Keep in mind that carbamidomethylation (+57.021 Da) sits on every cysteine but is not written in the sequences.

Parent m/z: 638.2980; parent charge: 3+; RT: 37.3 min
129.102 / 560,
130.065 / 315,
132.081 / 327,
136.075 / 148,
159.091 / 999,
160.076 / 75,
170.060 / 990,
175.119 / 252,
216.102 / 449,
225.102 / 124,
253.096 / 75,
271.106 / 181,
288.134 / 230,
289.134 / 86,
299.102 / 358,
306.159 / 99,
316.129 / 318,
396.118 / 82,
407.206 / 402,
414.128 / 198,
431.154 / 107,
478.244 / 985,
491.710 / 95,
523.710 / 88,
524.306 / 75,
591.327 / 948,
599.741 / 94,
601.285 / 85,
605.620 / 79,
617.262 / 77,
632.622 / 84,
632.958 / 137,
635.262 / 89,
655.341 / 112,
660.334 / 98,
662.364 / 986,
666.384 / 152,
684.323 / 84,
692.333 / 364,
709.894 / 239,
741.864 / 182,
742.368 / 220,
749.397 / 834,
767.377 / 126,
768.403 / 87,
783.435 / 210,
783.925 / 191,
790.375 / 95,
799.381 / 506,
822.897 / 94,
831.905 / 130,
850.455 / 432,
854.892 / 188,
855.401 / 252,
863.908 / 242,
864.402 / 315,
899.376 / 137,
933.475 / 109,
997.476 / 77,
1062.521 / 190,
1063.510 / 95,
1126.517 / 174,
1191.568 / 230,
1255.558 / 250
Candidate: WEDVKEEM[+15.9949]TSALATMR
Estimated probability: 0.99
Modified residues: oxidation on M8 | Formula: C80H129N21O29S2 | Monoisotopic mass: 1911.8706 Da | Backbone bonds with an ion: 14 of 15 | Organism: Homo sapiens | Neutral mass: 1911.872 Da | Order taken from the database: M8-T9
Identified fragments: 175.119 = y1 | 306.159 = y2 | 407.206 = y3 | 478.244 = y4 | 591.327 = y5 | 662.364 = y6 | 749.397 = y7 | 997.476 = y9 | 1126.517 = y10 | 1255.558 = y11 | 692.333 = y12++ | 741.864 = y13++ | 799.381 = y14++ | 863.908 = y15++ | 316.129 = b2 | 431.154 = b3 | 289.134 = y2-NH3 | 933.475 = y9-CH4SO | 1062.521 = y10-CH4SO | 1191.568 = y11-CH4SO | 660.334 = y12-CH4SO++ | 767.377 = y14-CH4SO++ | 790.375 = y14-H2O++ | 831.905 = y15-CH4SO++ | 854.892 = y15-H2O++ | 899.376 = b7-NH3 | 523.710 = b8-NH3++ | 617.262 = b10-H2O++ | 288.134 = a2 | 632.622 = precursor-NH3+++ | 159.091 = immonium W | 632.958 = precursor-NH3+++ isotope | 742.368 = y13++ isotope | 855.401 = y15-H2O++ isotope | 864.402 = y15++ isotope

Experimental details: In terms of species, the sample is from Homo sapiens. Digest: trypsin. How were the ions fragmented? By HCD.